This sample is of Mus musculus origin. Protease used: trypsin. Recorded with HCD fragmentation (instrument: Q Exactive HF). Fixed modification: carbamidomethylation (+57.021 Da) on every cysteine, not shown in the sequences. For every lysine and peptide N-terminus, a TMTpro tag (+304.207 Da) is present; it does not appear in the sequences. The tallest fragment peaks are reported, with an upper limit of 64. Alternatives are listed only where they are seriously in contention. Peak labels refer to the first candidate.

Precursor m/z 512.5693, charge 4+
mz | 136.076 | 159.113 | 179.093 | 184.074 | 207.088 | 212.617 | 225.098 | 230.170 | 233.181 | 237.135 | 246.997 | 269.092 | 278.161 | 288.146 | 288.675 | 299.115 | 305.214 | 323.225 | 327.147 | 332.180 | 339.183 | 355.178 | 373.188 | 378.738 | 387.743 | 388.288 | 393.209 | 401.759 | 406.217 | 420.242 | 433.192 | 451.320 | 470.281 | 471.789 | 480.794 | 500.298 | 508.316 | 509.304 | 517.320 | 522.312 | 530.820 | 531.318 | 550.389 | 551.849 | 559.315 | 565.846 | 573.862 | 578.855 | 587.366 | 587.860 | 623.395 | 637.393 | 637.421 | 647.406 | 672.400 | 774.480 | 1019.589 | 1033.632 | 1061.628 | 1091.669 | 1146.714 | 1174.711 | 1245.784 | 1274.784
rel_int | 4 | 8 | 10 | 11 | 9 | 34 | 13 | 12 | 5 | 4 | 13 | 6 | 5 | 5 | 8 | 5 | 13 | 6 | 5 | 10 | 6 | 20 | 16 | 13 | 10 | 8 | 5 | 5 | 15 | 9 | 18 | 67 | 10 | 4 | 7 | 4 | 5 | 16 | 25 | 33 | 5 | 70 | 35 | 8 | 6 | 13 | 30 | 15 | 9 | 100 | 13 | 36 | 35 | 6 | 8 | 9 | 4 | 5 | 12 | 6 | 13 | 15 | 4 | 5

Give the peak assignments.
y1 +K = 451.320; y2 +V = 550.389; y3 +S = 637.421; y4 +H = 774.480; y4^2 = 387.743; b1 +D = 420.242; b2^2 +R = 288.675; b4^2 +LL = 401.759; b6^2 +AS = 480.794; b7 +T = 1061.628; b7^2 = 531.318; b8 +L = 1174.711; b8^2 = 587.860; b9^2 +V = 637.393; y4-H2O^2 = 378.738; b2-NH3 = 559.315; b3-NH3 = 672.400; b6-H2O^2 = 471.789; b7-H2O^2 = 522.312; b8-H2O^2 = 578.855; a7 = 1033.632; a8 = 1146.714; precursor-NH3^4 = 508.316; int(HS-H2O) = 207.088; int(HS) = 225.098; int(VH) = 237.135; cleaved tag = 305.214

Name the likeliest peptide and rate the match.
DRLLASTLVHSVK (confident)

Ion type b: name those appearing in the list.
b1, b2, b4, b6, b7, b8 and b9.

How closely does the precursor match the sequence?
Calculated m/z: 512.5684; error: +1.7 ppm.